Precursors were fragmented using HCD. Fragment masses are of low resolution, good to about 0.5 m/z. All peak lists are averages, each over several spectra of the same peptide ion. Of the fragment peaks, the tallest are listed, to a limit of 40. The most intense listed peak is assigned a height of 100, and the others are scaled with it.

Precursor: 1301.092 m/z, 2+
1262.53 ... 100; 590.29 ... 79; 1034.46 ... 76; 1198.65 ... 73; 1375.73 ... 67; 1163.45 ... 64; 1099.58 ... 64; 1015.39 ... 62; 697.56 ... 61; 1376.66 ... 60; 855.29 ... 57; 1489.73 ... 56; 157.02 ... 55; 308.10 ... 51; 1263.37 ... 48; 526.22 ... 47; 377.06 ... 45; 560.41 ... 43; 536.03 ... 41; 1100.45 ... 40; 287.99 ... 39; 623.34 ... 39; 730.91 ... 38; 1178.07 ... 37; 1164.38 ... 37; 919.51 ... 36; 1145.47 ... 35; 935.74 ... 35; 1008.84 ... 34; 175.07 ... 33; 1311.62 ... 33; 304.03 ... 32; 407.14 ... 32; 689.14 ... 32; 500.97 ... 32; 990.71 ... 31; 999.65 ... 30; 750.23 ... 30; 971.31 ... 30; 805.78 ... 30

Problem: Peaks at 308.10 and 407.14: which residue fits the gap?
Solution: Gap of 99.04 observed, consistent with residue mass 99.07 for valine (V).

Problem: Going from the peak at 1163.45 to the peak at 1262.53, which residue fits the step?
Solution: The observed gap, 99.08, agrees with the residue mass of valine (V), 99.07.

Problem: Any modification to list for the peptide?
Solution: Yes, as follows: oxidation on M21.

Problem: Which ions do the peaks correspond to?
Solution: 175.07 is y1 +R | 590.29 is y5 | 919.51 is y8 +TNN | 1034.46 is y9 +D | 1163.45 is y10 +E | 1262.53 is y11 +V | 1375.73 is y12 +L | 308.10 is b3 +SYG | 407.14 is b4 +V | 623.34 is b6 +ES | 157.02 is y1-H2O | 1164.38 is y10 M+1 | 1263.37 is y11 M+1 | 1376.66 is y12 M+1

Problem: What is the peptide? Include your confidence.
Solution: SYGVESFDDLLLVEDTNNPGM[+15.9949]NR
Probability correct: 0.99

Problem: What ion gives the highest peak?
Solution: m/z 1262.53 represents y11, namely the last 11 residues (VEDTNNPGMNR), charge 1+.

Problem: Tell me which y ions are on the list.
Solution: y1, y5, y8, y9, y10, y11 and y12.

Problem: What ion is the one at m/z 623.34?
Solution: m/z 623.34 is identified as b6, representing the first 6 residues (SYGVES), charge 1+.